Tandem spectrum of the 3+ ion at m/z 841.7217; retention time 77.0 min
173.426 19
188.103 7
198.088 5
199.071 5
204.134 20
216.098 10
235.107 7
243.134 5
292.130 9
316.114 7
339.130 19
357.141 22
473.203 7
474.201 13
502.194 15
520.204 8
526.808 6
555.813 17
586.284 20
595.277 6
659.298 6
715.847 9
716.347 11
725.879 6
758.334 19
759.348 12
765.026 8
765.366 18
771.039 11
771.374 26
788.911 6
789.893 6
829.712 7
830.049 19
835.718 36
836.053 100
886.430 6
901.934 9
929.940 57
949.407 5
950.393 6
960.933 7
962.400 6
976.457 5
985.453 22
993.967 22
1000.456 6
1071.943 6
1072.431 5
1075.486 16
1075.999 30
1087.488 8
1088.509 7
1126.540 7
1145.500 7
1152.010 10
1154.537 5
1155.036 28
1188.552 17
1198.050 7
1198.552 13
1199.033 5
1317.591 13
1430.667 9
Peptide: QSGTYQGEEILETSNKGDIN(-17.03)GDGK
Confidence: more likely than not, 70%
Next best: none
Measured neutral mass: 2522.143 Da
Labelled peaks:
173.426 19 ?
188.103 7 a2
198.088 5 b2-H2O
199.071 5 b2-NH3
204.134 20 y2
216.098 10 b2
235.107 7 ?
243.134 5 EI internal
292.130 9 YQ internal
316.114 7 GEE internal
339.130 19 ?
357.141 22 b4-NH3
473.203 7 y5
474.201 13 ?
502.194 15 ?
520.204 8 b5-NH3
526.808 6 ?
555.813 17 ?
586.284 20 y6
595.277 6 ?
659.298 6 y13(2+)
715.847 9 y14(2+)
716.347 11 y14(2+) M+1
725.879 6 ?
758.334 19 y8
759.348 12 ?
765.026 8 ?
765.366 18 ?
771.039 11 ?
771.374 26 ?
788.911 6 ?
789.893 6 ?
829.712 7 ?
830.049 19 ?
835.718 36 precursor-H2O(3+)
836.053 100 precursor-NH3(3+)
886.430 6 y9
901.934 9 ?
929.940 57 y18(2+)
949.407 5 ?
950.393 6 ?
960.933 7 b18-NH3(2+)
962.400 6 b9-H2O
976.457 5 ?
985.453 22 y19-NH3(2+)
993.967 22 y19(2+)
1000.456 6 y10
1071.943 6 ?
1072.431 5 ?
1075.486 16 y20(2+)
1075.999 30 ?
1087.488 8 y11
1088.509 7 ?
1126.540 7 ?
1145.500 7 ?
1152.010 10 b22-NH3(2+)
1154.537 5 y22(2+)
1155.036 28 ?
1188.552 17 y12
1198.050 7 y23(2+)
1198.552 13 y23(2+) M+1
1199.033 5 ?
1317.591 13 y13
1430.667 9 y14

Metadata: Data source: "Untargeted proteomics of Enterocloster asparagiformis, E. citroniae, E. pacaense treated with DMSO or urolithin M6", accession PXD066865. Sample conditions: material: cell lysate; treatment: vehicle (DMSO); time: 4 h. The peptides result from digestion with trypsin. Source instrument: Orbitrap Fusion.